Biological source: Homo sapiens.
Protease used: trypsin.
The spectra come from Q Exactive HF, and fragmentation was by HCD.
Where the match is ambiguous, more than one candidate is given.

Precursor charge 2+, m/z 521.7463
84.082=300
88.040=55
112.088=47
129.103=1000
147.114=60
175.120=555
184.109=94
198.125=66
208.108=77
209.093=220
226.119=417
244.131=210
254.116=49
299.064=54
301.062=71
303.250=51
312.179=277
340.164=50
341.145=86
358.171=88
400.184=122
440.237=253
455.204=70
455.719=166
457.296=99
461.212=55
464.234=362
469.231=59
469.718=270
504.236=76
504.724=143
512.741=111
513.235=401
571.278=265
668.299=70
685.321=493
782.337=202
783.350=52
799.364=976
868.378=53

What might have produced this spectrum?
DKNNMQHR
How sure: confident
Alternative assignments: none in contention

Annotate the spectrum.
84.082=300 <K-NH3 immonium>
88.040=55 <a1>
112.088=47 <R-NH3 immonium>
129.103=1000 <unknown>
147.114=60 <unknown>
175.120=555 <y1>
184.109=94 <unknown>
198.125=66 <unknown>
208.108=77 <unknown>
209.093=220 <unknown>
226.119=417 <b2-H2O>
244.131=210 <b2>
254.116=49 <unknown>
299.064=54 <unknown>
301.062=71 <unknown>
303.250=51 <unknown>
312.179=277 <y2>
340.164=50 <b3-H2O>
341.145=86 <b3-NH3>
358.171=88 <b3>
400.184=122 <y6++>
440.237=253 <y3>
455.204=70 <unknown>
455.719=166 <y7-NH3++>
457.296=99 <unknown>
461.212=55 <unknown>
464.234=362 <y7++>
469.231=59 <unknown>
469.718=270 <unknown>
504.236=76 <unknown>
504.724=143 <unknown>
512.741=111 <precursor-H2O++>
513.235=401 <precursor-NH3++>
571.278=265 <y4>
668.299=70 <y5-NH3>
685.321=493 <y5>
782.337=202 <y6-NH3>
783.350=52 <unknown>
799.364=976 <y6>
868.378=53 <b7>

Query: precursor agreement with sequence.
Computed m/z 521.7460, giving +0.6 ppm error.

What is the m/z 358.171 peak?
m/z 358.171 is labelled b3, which refers to the first 3 residues (DKN), charge 1+.

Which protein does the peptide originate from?
Heterogeneous nuclear ribonucleoprotein H3 (HNRNPH3, P31942), residues 254 to 261.